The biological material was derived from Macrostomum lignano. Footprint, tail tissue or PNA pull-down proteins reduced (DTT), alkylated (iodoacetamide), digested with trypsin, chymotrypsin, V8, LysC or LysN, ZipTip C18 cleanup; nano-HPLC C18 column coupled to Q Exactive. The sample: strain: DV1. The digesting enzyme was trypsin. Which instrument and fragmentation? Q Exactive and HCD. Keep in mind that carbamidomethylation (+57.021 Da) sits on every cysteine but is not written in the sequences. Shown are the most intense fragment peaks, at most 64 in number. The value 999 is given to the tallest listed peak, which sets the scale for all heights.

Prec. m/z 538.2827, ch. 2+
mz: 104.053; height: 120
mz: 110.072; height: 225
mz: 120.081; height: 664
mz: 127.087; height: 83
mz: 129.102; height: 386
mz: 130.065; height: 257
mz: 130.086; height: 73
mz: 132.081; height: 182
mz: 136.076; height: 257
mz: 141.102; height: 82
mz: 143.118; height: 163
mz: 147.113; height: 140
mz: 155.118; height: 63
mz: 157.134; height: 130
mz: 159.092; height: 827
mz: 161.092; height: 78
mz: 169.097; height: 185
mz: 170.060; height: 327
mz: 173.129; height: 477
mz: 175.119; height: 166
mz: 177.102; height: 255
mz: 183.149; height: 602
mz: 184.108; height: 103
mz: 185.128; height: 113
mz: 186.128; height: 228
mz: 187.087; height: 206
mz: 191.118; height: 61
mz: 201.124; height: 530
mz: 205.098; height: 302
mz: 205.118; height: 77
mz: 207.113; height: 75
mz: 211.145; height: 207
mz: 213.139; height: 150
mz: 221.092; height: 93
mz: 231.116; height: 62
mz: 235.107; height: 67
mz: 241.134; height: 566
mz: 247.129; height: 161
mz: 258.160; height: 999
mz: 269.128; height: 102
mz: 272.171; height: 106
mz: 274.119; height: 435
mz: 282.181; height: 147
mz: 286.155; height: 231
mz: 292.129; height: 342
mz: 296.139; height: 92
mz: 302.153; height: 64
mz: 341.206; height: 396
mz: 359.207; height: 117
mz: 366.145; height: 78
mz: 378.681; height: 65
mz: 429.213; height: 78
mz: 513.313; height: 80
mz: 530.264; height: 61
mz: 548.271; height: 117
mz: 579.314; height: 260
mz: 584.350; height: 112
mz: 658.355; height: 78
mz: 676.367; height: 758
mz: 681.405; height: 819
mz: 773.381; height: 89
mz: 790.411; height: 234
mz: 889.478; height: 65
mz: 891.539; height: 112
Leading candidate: WVNPPSFTK
Conf.: secure, 99%
Close rivals: nothing close
Modifications: none
Calculated mass: 1074.5498 Da
Precursor error: +0.9 ppm
Explained intensity: 33%
Cleavages seen: 5 of 8
Observed mass: 1074.551 Da
Explained peaks:
immonium F: 120.081
y1-H2O: 129.102
y1-NH3: 130.086
y1: 147.113
immonium W: 159.092
a2: 258.160
b2: 286.155
internal PPSF: 429.213
internal PPSFT: 530.264
y5: 579.314
y6-H2O: 658.355
y6: 676.367
y7-NH3: 773.381
y7: 790.411
y8: 889.478